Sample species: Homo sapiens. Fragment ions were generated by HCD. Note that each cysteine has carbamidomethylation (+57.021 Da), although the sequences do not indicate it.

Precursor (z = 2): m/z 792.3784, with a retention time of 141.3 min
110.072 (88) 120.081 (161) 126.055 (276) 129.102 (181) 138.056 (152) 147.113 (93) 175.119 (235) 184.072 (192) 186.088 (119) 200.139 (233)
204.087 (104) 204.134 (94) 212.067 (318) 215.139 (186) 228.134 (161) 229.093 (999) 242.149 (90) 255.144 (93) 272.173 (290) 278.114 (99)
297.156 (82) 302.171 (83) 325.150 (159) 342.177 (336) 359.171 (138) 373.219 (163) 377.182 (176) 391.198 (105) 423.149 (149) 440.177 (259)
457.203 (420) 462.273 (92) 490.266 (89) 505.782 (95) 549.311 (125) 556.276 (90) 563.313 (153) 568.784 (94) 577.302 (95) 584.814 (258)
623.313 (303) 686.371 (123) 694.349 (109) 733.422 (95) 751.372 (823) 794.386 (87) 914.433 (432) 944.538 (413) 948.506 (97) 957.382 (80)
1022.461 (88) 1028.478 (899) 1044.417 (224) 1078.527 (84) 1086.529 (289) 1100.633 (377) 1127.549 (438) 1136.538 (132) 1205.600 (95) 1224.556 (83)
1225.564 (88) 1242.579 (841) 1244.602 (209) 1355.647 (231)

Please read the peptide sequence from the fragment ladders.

The precursor sits at m/z 792.3784 with charge 2+, so the neutral mass is 1582.742 Da.

Beginning at water plus a proton (19.018), read the y ions from the C-terminus:
y1 175.119: +156.101 = R
y2 272.173: +97.054 = P
y3 373.219: +101.046 = T
y5 623.313: +250.094 = a gap, perhaps S + Y
y6 694.349: +71.036 = A
y7 751.372: +57.023 = G
y8 914.433: +163.061 = Y
y9 1028.478: +114.045 = N
y10 1127.549: +99.071 = V
y11 1242.579: +115.030 = D
y12 1355.647: +113.068 = L/I
Last y ion to MH+: 228.10 = a gap, perhaps D + L/I, or E + V, or M + P, or N + N

Series: b; read from: N-terminus; start: a proton (1.007):
b2 229.093: +228.086 = a gap, perhaps M + P, or N + N
b3 342.177: +113.084 = L/I
b4 457.203: +115.026 = D
b5 556.276: +99.073 = V

Result: <gap 228.086>LDVNYGA<gap 250.094>TPR, incomplete where a mass is shown. I and L are not distinguished.

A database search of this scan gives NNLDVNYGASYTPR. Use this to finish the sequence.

NN accounts for the 228.086 gap (calc. 228.086).
SY accounts for the 250.094 gap (calc. 250.095).
The whole peptide comes to 1582.738 Da, against 1582.742 measured.

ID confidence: confident, 99%
Assignments:
b2	229.09
y9	1028.48
y11	1242.58
y7	751.37
y10	1127.55
y8	914.43
b4	457.20
b3	342.18
b2-NH3	212.07
y5	623.31
y2	272.17
b4-NH3	440.18
y1	175.12
int NL-CO	200.14
y12	1355.65
int VNY	377.18
y3	373.22
int NL	228.13
b3-NH3	325.15
y6	694.35
int NY	278.11
y2-NH3	255.14
b5	556.28
y11-H2O iso1	1225.56
y11-H2O	1224.56